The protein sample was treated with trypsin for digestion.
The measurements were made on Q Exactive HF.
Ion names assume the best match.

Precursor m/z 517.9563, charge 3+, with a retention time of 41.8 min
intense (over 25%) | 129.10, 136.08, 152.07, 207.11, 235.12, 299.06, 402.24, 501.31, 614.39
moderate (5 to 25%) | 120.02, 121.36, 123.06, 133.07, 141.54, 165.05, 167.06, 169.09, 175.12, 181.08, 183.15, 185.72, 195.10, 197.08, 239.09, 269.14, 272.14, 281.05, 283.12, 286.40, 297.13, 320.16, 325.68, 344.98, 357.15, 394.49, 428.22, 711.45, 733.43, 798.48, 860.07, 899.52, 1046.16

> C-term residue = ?
The residue is arginine (R).

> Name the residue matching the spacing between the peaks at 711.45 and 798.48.
That is a gap of 87.03, so it matches serine (S) (residue mass 87.03).

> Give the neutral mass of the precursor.
The m/z less the proton mass (1.00728), all multiplied by 3, is 1550.847 Da.

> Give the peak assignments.
175.12 y1, 402.24 y3, 501.31 y4, 614.39 y5, 711.45 y6, 798.48 y7, 899.52 y8, 320.16 b3, 272.14 y2-NH3, 129.10 a2, 136.08 Y immonium

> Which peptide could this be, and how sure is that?
GVYAYVTSPLVLNR
Match confidence: 0.99